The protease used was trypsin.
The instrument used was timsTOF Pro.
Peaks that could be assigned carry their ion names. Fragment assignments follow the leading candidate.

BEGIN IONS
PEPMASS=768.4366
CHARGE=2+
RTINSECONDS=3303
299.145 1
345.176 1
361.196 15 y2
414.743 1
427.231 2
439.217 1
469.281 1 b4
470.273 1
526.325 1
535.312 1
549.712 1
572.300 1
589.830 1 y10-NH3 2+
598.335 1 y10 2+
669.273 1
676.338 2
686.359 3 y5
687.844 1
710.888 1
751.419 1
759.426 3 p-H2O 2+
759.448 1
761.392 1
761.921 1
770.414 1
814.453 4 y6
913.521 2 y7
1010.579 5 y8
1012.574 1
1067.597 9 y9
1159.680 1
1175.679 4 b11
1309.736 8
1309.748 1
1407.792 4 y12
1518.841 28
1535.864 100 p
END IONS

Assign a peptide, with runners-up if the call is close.
- QVLQGPVKPLDWR [secure]

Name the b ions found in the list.
b4 and b11.

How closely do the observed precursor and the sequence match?
m/z calculated: 768.4383. Resulting error: -2.2 ppm.